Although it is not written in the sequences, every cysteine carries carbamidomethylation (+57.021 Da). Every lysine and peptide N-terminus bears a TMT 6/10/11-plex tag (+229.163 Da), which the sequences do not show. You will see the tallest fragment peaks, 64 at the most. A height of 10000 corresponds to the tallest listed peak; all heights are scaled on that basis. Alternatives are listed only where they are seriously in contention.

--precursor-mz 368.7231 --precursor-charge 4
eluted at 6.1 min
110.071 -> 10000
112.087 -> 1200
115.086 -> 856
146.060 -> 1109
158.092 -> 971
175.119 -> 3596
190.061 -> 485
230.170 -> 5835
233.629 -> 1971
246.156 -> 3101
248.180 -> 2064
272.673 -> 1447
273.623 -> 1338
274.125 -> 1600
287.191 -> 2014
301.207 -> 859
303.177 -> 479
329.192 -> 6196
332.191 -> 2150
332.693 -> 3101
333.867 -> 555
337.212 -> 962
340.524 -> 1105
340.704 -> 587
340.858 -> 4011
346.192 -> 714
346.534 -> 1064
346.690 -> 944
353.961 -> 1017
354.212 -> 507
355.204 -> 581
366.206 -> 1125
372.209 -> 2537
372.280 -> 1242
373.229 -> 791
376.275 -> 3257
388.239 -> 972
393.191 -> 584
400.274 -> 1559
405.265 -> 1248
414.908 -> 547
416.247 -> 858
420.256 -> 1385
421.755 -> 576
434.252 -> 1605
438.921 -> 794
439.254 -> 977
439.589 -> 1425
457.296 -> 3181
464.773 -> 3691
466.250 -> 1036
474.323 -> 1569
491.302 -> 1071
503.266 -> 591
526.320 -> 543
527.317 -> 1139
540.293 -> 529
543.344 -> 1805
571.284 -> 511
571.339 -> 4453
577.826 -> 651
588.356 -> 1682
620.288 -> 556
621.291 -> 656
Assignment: ASRPSRPDK
Certainty: confident
Intensity explained: 27%; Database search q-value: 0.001; Source protein: Ribosomal protein L15 (CTHT_0002100, G0RZ88); Taxon: Chaetomium thermophilum; Measured neutral mass: 1470.863 Da
Peak annotations: imm R-NH3 (112.087), tag ion (230.170), y2²⁺ (246.156), b3²⁺ (272.673), b1 (301.207), b8³⁺ (366.206), y1 (376.275), b2 (388.239), y5²⁺ (416.247), b6-NH3²⁺ (434.252), y6²⁺ (464.773), y2 (491.302), b3-NH3 (527.317), b8-NH3²⁺ (540.293), y8-NH3²⁺ (577.826), y3 (588.356)

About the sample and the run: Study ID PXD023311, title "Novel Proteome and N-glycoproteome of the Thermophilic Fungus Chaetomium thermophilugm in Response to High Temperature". The sample was taken from Thermochaetoides thermophila. The sample: strain: CGMCC 3.17990; material: mycelium; medium: CCM medium; time: 3 days growth; temperature: 30, 50 and 55 °C mixed in one TMT set; fraction: 1. Proteolytic enzyme: trypsin. Recorded with HCD fragmentation (instrument: Q Exactive Plus).